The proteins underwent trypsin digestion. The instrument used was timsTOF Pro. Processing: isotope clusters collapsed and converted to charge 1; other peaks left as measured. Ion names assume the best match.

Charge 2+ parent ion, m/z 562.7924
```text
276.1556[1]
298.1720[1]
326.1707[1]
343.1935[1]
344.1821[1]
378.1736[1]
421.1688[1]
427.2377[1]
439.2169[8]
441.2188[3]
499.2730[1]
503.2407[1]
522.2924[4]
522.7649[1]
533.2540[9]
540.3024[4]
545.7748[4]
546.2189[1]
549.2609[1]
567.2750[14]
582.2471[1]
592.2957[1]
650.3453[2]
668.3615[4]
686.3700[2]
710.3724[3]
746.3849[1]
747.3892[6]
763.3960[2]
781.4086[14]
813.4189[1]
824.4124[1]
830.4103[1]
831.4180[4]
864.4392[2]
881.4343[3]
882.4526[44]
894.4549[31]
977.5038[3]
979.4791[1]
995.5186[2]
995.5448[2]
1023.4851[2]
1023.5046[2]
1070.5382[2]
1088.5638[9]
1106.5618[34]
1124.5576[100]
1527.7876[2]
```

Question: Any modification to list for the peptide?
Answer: Yes, namely hydroxyisobutyrylation on K4.

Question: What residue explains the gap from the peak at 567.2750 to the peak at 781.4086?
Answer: Observed difference: 214.1336. Matching residue: lysine (K) with hydroxyisobutyrylation. Residue mass: 214.1317.

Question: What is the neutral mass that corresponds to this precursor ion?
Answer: 1123.570 Da = 2 × (m/z − 1.00728).

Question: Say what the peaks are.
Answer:
276.1556	y2
326.1707	b3-H2O
344.1821	b3
421.1688	int(QYE)
439.2169	y3
540.3024	b4-H2O
549.2609	y4-H2O
567.2750	y4
668.3615	b5-H2O
686.3700	b5
763.3960	y5-H2O
781.4086	y5
831.4180	b6-H2O
864.4392	y6-H2O
882.4526	y6
995.5448	y7

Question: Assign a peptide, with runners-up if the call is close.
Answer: ELTK[hydroxyisobutyryl]QYEK (prob. 90%)

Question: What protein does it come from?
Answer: 26S proteasome regulatory subunit 10B (Psmc6, P62334), residues 35 to 42.

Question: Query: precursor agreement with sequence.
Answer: Theory gives m/z 562.7953; the error is then -5.2 ppm.

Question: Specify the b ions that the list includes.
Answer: b3 and b5.